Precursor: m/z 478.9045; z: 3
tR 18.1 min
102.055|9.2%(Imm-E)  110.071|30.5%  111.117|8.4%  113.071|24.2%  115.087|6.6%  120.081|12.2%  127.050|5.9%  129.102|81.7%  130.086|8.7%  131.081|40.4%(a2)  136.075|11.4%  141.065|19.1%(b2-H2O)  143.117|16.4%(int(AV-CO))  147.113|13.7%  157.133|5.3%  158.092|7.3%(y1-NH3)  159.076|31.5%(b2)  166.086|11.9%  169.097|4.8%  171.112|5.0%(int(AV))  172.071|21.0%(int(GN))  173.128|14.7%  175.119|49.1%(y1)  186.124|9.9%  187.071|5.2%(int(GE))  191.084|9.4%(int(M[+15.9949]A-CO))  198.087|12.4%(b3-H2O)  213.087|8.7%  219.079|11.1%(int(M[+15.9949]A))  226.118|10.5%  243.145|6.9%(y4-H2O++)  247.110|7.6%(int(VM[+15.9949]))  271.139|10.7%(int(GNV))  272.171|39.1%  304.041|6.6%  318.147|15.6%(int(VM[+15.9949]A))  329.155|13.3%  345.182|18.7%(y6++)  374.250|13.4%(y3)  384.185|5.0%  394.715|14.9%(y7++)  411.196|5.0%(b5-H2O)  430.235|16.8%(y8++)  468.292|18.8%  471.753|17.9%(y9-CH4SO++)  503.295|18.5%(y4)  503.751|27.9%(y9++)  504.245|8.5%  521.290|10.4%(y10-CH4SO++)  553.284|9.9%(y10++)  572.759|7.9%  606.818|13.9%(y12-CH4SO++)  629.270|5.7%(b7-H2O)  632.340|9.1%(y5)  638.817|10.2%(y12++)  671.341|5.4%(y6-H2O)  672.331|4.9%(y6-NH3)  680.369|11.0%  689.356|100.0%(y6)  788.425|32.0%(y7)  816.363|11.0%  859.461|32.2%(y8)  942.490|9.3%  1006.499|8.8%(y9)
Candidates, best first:
#1 GTGNVM[+15.9949]AVGEEAKR (confidence 0.99)
Molecular formula: C57H99N19O22S | Mass error: -1.1 ppm | Residues the ladder does not order: G1-T2, G3-N4, A12-K13

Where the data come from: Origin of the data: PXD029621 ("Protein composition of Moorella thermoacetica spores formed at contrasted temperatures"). The sample under study is from Moorella thermoacetica ATCC 39073. Conditions of this sample: strain: ATCC 39073; material: spores; treatment: sporulation at 55 °C; medium: meat liver agar; extract: total spore protein extract. Enzymatic digestion was performed using trypsin. Instrument: Exactive Plus; fragmentation: HCD.